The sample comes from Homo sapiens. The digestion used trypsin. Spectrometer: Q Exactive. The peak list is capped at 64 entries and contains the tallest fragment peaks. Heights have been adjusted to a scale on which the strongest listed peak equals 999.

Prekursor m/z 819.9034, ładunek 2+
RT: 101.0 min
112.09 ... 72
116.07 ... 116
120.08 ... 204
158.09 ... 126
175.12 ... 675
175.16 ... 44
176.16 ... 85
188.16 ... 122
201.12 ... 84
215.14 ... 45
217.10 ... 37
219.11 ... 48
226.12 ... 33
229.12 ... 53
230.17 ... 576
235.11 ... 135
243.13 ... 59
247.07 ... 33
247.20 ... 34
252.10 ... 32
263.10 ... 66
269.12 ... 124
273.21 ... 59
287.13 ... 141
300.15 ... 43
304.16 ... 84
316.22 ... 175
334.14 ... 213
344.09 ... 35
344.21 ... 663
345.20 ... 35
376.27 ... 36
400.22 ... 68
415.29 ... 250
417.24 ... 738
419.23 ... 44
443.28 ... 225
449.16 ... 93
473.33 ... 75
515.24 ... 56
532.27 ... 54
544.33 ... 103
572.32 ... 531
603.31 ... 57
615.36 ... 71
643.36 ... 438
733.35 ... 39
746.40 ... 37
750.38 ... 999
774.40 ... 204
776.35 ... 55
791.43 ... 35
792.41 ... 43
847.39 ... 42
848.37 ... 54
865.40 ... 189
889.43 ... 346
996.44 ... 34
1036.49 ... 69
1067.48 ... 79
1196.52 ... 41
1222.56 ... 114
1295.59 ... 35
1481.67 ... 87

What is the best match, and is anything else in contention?
[TMT6plex]-NVEAMN[Deamidated]FADIER
Confidence: confident, 99%
Close rivals: none in contention

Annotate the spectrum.
imm. R-NH3 at 112.09; imm. F at 120.08; y(1)-NH3+ at 158.09; y(1)+ at 175.12; internal VE-CO at 201.12; internal IE-CO at 215.14; internal FA at 219.11; internal VE at 229.12; intact tag at 230.17; internal N[Deamidated]F-CO at 235.11; internal IE at 243.13; internal MN[Deamidated] at 247.07; internal N[Deamidated]F at 263.10; y(2)-NH3+ at 287.13; internal VEA at 300.15; y(2)+ at 304.16; a(1)+ at 316.22; internal N[Deamidated]FA at 334.14; b(1)+ at 344.21; y(3)-NH3+ at 400.22; a(2)+ at 415.29; y(3)+ at 417.24; b(2)+ at 443.28; internal N[Deamidated]FAD at 449.16; y(4)-NH3+ at 515.24; y(4)+ at 532.27; a(3)+ at 544.33; b(3)+ at 572.32; y(5)+ at 603.31; a(4)+ at 615.36; b(4)+ at 643.36; y(6)-NH3+ at 733.35; a(5)+ at 746.40; y(6)+ at 750.38; b(5)+ at 774.40; y(7)-H2O+ at 847.39; y(7)-NH3+ at 848.37; y(7)+ at 865.40; b(6)+ at 889.43; y(8)+ at 996.44; b(7)+ at 1036.49; y(9)+ at 1067.48; y(10)+ at 1196.52; b(9)+ at 1222.56; y(11)+ at 1295.59

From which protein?
Dihydrolipoyllysine-residue succinyltransferase component of 2-oxoglutarate dehydrogenase complex, mitochondrial (DLST, P36957), residues 334 to 345.